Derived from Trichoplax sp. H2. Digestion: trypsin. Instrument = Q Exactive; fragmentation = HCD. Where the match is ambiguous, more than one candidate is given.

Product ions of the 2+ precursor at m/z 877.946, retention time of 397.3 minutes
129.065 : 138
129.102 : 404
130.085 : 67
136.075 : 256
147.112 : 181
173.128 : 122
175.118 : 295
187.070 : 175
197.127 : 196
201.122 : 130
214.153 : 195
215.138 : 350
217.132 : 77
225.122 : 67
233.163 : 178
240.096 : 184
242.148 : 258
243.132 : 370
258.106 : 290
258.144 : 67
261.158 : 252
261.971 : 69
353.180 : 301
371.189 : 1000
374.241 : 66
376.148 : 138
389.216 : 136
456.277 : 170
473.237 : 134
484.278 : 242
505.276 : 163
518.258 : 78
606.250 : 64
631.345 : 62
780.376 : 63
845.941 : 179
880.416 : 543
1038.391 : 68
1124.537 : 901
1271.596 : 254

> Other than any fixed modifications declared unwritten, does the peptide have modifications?
No modification to report.

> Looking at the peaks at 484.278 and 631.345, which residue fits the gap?
A gap of 147.067 fits phenylalanine (F), residue mass 147.068.

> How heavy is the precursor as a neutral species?
The calculation (m/z − 1.00728) × 2 returns 1753.877 Da.

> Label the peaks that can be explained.
371.19 b3, 1124.54 y9, 880.42 y7, 129.10 y1-18, 243.13 b2, 215.14 a2, 353.18 b3-18, 258.11 internal EQ, 242.15 internal QL, 136.08 imm Y, 1271.60 y10, 261.16 internal LF, 484.28 b4, 214.15 internal QL-28, 240.10 internal EQ-18, 147.11 y1, 233.16 internal LF-28, 456.28 a4, 505.28 y4, 376.15 internal PYD, 389.22 internal QLF, 518.26 internal EQLF, 130.09 y1-17, 225.12 b2-18, 258.14 y2-17, 374.24 y3, 606.25 internal PYDMV, 631.35 b5

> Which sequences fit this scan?
IEQLFPFPYDMVQK - 99%